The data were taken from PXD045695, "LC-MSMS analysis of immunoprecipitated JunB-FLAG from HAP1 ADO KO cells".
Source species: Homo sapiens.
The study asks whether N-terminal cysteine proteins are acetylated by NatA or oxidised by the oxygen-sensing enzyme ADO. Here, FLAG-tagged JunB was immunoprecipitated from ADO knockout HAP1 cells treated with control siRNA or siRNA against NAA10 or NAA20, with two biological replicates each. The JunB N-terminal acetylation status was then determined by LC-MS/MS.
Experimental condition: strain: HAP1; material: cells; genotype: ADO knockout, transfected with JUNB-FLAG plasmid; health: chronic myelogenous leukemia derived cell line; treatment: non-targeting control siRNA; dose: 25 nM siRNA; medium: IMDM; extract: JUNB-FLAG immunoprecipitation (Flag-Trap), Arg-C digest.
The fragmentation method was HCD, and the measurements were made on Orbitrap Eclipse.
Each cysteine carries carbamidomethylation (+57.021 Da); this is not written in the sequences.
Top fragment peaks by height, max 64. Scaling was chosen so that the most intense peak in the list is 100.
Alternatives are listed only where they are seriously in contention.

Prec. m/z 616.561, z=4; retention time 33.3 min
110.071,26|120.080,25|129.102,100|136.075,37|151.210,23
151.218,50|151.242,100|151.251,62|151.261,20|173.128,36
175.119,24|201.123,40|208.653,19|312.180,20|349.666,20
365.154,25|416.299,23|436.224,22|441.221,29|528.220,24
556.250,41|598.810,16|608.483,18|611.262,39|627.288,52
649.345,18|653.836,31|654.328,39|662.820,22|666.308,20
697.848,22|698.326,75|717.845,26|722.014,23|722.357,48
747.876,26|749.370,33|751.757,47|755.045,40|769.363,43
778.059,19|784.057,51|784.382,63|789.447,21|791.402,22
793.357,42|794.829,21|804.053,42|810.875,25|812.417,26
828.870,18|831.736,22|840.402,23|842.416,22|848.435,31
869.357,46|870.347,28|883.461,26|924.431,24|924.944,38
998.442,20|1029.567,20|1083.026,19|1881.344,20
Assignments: 110.071: immonium H | 173.128: a2 | 175.119: y1 | 201.123: b2 | 312.180: y2 | 349.666: y6(2+) | 441.221: y3 | 556.250: y4 | 627.288: y5 | 698.326: y6 | 717.845: y13(2+) | 722.014: y20(3+) | 755.045: y21(3+) | 769.363: y7 | 784.057: y22(3+) | 810.875: y15(2+) | 812.417: b15(2+) | 840.402: y8 | 883.461: b17(2+) | 924.431: y17(2+) | 1029.567: b10
Proposed peptides:
1) ISVTSKVQADIHDTQAAAADEHR	99%
Chemical formula: C102H167N33O38
Calculated monoisotopic mass: 2462.2150 Da
Intensity explained: 33%
Bond coverage: 14 of 22
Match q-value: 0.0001
Protein: TGF-beta-activated kinase 1 and MAP3K7-binding protein 3 (TAB3, Q8N5C8)
Residues whose order the peaks leave open: T4-K6, V7-Q8, A9-D10, I11-Q15